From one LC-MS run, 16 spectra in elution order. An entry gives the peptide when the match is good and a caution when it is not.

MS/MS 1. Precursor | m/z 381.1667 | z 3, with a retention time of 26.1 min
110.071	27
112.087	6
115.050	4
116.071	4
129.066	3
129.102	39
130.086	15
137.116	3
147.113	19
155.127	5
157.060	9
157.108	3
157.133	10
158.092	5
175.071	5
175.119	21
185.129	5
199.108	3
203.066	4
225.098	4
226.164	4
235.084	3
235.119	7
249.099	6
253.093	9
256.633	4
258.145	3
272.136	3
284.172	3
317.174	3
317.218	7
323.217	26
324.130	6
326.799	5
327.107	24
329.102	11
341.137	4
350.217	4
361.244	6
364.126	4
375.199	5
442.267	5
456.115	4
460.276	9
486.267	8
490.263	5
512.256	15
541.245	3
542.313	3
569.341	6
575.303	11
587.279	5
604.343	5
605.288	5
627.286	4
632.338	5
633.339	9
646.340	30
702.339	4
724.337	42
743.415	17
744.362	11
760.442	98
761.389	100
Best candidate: SDTNPDHAER
Conf.: 90%
Close rivals: n/a
Bond coverage: 6 of 9
Annotation:
mz,ion
175.119,y1
375.199,y3
512.256,y4
256.633,y4²⁺
627.286,y5
724.337,y6
203.066,b2
157.108,y1-H2O
158.092,y1-NH3
175.071,a2
110.071,imm. H
112.087,imm. R-NH3

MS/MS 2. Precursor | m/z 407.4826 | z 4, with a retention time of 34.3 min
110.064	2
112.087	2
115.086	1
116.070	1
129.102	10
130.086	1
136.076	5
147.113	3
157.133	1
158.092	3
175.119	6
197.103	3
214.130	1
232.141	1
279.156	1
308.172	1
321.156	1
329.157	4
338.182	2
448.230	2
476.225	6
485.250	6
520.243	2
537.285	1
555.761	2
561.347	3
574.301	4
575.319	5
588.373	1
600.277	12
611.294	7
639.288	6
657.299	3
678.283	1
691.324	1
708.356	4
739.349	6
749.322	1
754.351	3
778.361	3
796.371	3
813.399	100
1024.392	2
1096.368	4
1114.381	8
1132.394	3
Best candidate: not identified

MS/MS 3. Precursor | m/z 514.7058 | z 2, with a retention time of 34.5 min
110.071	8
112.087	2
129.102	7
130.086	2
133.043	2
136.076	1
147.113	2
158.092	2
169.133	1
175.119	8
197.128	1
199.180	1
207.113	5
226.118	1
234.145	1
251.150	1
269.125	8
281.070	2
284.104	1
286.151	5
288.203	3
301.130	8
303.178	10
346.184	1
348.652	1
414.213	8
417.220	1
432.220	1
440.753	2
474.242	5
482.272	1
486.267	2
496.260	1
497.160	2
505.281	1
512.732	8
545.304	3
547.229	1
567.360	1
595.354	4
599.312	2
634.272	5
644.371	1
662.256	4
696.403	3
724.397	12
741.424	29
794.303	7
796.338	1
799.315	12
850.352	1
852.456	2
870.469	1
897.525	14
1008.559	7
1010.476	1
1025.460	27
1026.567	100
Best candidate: SFC(cam)C(cam)GAGGGR
Conf.: 90%
Close rivals: n/a
Bond coverage: 6 of 9
Annotation:
mz,ion
175.119,y1
346.184,y4
417.220,y5
474.242,y6
634.272,y7
794.303,y8
158.092,y1-NH3
207.113,a2
112.087,imm. R-NH3
133.043,imm. C(cam)

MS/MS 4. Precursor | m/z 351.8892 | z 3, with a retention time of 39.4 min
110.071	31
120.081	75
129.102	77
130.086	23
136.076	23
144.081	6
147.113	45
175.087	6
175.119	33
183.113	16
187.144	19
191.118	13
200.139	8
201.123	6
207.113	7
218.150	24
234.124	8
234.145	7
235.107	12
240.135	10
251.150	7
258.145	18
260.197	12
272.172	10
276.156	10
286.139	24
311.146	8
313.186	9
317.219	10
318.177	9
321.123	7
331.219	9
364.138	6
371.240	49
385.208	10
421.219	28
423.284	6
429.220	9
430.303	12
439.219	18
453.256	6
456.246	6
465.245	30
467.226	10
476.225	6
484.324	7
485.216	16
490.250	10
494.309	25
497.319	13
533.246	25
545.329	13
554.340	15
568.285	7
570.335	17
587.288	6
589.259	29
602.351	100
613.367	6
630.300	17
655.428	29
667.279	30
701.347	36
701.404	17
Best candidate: RGKVEIPVR
Conf.: 70%
Close rivals: something unlisted, 30%
Annotation:
mz,ion
175.119,y1
371.240,y3
484.324,y4
613.367,y5
570.335,b5
423.284,b4-H2O

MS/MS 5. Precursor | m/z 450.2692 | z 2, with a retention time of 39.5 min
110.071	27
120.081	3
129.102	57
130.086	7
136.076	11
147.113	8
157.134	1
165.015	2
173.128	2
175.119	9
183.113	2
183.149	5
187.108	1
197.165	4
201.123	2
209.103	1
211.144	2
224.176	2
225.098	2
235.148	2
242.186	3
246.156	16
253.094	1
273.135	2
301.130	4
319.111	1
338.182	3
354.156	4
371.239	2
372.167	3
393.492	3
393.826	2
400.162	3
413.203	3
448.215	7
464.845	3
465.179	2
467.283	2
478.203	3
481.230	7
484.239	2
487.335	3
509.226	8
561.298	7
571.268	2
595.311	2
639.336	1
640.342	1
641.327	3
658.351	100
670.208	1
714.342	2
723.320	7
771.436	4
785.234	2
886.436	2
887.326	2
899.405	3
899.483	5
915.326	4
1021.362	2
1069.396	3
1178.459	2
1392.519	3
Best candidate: KIPLSDAR
Conf.: 95%
Close rivals: n/a
Bond coverage: 6 of 7
Annotation:
mz,ion
175.119,y1
246.156,y2
448.215,y4
561.298,y5
658.351,y6
771.436,y7
242.186,b2
640.342,y6-H2O
641.327,y6-NH3
224.176,b2-H2O
413.203,internal PLSD
484.239,internal PLSDA

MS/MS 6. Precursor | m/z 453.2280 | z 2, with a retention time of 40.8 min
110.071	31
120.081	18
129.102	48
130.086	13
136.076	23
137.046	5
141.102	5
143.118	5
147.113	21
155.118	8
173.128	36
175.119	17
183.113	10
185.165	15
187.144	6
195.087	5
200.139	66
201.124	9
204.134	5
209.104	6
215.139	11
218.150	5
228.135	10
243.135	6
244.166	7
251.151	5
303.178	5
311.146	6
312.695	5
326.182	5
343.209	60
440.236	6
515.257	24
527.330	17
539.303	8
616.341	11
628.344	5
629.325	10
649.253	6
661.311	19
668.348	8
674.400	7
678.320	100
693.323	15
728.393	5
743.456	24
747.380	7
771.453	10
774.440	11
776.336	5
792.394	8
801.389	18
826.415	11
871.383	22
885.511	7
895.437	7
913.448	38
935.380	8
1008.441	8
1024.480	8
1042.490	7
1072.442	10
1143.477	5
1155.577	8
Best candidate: NIYGDPAR
Conf.: 60%
Close rivals: something unlisted, 40%
Annotation:
mz,ion
175.119,y1
343.209,y3
515.257,y5
678.320,y6
228.135,b2
326.182,y3-NH3
200.139,a2
136.076,imm. Y

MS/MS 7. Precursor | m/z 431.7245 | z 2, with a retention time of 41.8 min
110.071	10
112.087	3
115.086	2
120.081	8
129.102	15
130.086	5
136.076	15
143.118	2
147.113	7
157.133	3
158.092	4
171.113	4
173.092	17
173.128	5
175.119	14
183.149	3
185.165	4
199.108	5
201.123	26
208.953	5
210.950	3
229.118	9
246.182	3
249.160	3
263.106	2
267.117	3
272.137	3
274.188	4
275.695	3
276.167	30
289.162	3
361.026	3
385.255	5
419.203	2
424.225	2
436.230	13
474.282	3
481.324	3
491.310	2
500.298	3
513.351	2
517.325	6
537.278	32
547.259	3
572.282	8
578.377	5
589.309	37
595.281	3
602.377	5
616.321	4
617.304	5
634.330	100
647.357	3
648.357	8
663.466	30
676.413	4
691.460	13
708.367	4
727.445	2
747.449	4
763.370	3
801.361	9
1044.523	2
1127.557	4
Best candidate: VEPTFNR
Conf.: 95%
Close rivals: n/a
Bond coverage: 6 of 6
Annotation:
mz,ion
175.119,y1
289.162,y2
436.230,y3
537.278,y4
634.330,y5
763.370,y6
229.118,b2
158.092,y1-NH3
272.137,y2-NH3
419.203,y3-NH3
616.321,y5-H2O
617.304,y5-NH3
201.123,a2
171.113,internal PT-CO
199.108,internal PT
112.087,imm. R-NH3
120.081,imm. F

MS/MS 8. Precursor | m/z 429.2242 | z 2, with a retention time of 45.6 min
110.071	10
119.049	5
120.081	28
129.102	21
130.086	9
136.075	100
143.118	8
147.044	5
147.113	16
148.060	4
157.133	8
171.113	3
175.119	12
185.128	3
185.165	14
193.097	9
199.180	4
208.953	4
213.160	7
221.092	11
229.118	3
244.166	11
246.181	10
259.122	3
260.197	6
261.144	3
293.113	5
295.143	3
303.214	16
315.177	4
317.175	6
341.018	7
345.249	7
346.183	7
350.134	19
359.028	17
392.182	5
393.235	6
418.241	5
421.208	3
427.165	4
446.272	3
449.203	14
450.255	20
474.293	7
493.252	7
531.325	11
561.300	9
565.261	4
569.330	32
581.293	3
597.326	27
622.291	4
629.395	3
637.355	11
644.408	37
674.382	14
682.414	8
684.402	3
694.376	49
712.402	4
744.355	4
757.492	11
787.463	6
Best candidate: YGYEVVK
Conf.: 98%
Close rivals: n/a
Bond coverage: 6 of 6
Annotation:
mz,ion
147.113,y1
246.181,y2
345.249,y3
474.293,y4
637.355,y5
694.376,y6
221.092,b2
129.102,y1-H2O
130.086,y1-NH3
193.097,a2
350.134,internal GYE
392.182,internal YEV
449.203,internal GYEV
136.075,imm. Y
Further peaks fit a co-eluting peptide: KGDTYVEFGGGR, 3+, precursor 429.21. Ions: y1 175.119, y4 346.183, y5 493.252, b5 565.261, y6 622.291

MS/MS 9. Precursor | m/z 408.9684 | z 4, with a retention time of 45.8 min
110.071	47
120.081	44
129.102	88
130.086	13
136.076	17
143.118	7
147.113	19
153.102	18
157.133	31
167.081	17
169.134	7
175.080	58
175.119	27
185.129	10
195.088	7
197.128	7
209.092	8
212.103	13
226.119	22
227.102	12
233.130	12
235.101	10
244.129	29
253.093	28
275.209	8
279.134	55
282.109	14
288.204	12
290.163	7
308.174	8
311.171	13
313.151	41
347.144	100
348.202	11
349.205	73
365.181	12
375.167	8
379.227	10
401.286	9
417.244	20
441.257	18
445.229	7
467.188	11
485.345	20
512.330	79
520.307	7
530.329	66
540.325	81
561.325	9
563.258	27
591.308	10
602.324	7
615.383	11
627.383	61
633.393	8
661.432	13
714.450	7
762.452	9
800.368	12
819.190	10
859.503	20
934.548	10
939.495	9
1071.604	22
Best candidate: no peptide assigned

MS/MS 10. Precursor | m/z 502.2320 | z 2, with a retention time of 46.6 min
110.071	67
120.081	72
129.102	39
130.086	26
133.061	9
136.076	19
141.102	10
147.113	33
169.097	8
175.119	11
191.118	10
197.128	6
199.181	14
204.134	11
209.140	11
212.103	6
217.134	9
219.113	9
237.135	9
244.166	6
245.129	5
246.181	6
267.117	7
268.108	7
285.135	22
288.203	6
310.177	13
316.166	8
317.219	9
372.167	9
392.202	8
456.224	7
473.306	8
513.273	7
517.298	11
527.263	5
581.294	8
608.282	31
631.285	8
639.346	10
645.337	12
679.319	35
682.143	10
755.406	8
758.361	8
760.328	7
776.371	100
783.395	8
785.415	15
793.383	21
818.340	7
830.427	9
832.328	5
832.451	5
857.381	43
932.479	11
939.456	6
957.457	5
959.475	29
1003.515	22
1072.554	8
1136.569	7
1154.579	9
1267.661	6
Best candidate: unidentified

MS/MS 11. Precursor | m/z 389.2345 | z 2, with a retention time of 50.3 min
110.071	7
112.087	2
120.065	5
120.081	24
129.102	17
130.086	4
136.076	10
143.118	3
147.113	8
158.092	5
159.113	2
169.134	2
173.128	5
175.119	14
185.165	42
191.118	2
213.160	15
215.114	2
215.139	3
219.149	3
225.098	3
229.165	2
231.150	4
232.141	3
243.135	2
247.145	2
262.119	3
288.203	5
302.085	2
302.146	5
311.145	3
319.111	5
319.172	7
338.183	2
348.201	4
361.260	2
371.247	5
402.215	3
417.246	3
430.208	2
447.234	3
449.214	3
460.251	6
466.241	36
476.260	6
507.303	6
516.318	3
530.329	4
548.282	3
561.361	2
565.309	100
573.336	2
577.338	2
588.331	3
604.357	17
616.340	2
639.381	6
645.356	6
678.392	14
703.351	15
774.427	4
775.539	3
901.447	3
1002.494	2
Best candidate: VIVFSGR
Conf.: 98%
Close rivals: n/a
Bond coverage: 6 of 6
Annotation:
mz,ion
175.119,y1
232.141,y2
319.172,y3
466.241,y4
565.309,y5
678.392,y6
213.160,b2
158.092,y1-NH3
215.114,y2-NH3
302.146,y3-NH3
449.214,y4-NH3
548.282,y5-NH3
185.165,a2
219.149,internal VF-CO
247.145,internal VF
112.087,imm. R-NH3
120.081,imm. F

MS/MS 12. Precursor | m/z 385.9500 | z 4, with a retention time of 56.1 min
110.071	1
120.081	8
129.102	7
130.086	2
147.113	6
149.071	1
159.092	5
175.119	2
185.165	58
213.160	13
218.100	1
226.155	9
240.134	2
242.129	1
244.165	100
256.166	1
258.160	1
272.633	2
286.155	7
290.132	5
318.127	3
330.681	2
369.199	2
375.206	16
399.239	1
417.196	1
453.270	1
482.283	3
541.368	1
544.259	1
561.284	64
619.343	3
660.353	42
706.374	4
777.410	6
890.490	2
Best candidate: AGNGFGFIASHIGHR
Conf.: 90%
Close rivals: n/a
Bond coverage: 7 of 14
Annotation:
mz,ion
175.119,y1
369.199,y3
482.283,y4
619.343,y5
706.374,y6
777.410,y7
890.490,y8
110.071,imm. H
120.081,imm. F

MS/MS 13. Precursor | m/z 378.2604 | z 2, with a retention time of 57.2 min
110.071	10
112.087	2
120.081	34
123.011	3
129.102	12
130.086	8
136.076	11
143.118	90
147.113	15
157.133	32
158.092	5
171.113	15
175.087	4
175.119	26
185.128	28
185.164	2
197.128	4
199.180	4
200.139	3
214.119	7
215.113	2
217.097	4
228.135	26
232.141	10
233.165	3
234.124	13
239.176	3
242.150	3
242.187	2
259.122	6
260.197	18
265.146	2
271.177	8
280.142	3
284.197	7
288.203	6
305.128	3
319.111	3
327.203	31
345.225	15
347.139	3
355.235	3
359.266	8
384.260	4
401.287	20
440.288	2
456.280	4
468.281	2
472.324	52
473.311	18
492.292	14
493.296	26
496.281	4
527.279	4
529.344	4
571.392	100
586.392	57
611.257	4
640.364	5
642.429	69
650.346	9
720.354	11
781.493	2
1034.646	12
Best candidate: LAVALIR
Conf.: 98%
Close rivals: n/a
Bond coverage: 6 of 6
Annotation:
mz,ion
175.119,y1
288.203,y2
401.287,y3
472.324,y4
571.392,y5
642.429,y6
185.128,b2
284.197,b3
355.235,b4
158.092,y1-NH3
271.177,y2-NH3
384.260,y3-NH3
157.133,a2
242.150,internal AVA
112.087,imm. R-NH3

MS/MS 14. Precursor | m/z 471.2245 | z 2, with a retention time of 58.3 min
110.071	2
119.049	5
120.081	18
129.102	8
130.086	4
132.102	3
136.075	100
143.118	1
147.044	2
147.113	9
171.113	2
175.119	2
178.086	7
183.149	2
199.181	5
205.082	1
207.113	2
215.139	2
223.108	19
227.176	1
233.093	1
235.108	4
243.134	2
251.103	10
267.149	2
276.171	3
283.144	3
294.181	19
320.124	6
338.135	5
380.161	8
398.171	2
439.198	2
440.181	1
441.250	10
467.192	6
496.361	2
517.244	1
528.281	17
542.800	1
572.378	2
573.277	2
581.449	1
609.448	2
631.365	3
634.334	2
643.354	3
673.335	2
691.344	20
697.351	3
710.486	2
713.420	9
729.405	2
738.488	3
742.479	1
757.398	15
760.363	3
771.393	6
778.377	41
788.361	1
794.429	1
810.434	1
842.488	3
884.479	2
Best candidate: YSYSFFK
Conf.: 99%
Close rivals: n/a
Bond coverage: 6 of 6
Annotation:
mz,ion
147.113,y1
294.181,y2
441.250,y3
528.281,y4
691.344,y5
778.377,y6
251.103,b2
129.102,y1-H2O
130.086,y1-NH3
276.171,y2-H2O
673.335,y5-H2O
760.363,y6-H2O
233.093,b2-H2O
223.108,a2
207.113,internal SF-CO
235.108,internal SF
320.124,internal SYS-H2O
338.135,internal SYS
380.161,internal YSF-H2O
398.171,internal YSF
120.081,imm. F
136.075,imm. Y

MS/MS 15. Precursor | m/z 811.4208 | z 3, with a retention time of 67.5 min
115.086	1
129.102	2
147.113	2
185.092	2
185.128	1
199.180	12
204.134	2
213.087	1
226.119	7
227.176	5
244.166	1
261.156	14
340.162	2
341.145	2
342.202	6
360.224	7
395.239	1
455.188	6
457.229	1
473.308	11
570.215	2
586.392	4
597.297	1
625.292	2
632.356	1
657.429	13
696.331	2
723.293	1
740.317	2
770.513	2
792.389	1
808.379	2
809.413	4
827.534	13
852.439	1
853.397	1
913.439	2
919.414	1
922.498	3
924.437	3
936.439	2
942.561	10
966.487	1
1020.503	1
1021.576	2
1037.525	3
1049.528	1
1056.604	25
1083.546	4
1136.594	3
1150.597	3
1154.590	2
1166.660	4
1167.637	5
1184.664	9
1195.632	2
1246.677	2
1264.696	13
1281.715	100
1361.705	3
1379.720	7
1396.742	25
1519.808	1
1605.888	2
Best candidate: LAEGAINSIVNAETLQESSFNPK
Conf.: 85%
Close rivals: something unlisted, 15%
Bond coverage: 6 of 22
Annotation:
mz,ion
147.113,y1
244.166,y2
808.379,y7
936.439,y8
1049.528,y9
185.128,b2
129.102,y1-H2O
919.414,y8-NH3
852.439,b9-NH3
1136.594,b12-NH3

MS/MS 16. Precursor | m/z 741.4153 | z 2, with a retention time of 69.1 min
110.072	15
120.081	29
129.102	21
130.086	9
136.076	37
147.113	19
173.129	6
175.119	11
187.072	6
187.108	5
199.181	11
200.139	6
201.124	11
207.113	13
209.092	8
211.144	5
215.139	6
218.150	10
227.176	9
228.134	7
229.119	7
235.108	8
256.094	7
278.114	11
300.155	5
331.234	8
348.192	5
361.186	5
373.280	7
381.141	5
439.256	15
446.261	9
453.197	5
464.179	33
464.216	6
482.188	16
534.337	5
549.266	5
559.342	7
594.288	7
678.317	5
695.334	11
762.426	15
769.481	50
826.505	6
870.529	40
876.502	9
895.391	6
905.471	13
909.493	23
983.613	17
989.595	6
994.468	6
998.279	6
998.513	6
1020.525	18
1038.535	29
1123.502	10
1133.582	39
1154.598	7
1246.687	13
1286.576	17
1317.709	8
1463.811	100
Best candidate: QPDGTITPLLDLAK
Conf.: 99%
Close rivals: n/a
Bond coverage: 8 of 13
Annotation:
mz,ion
147.113,y1
218.150,y2
331.234,y3
446.261,y4
559.342,y5
769.481,y7
870.529,y8
983.613,y9
129.102,y1-H2O
130.086,y1-NH3
200.139,y2-H2O
201.124,y2-NH3
209.092,b2-NH3
381.141,b4-NH3
482.188,b5-NH3
594.288,b6-H2O
695.334,b7-H2O
905.471,b9-H2O
1133.582,b11-H2O
1317.709,b13-H2O
300.155,internal DLA
439.256,internal PLLD

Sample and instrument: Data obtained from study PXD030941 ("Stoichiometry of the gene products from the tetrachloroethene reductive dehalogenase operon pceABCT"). Proteolysis was carried out with trypsin. Acquired on Orbitrap Exploris 480.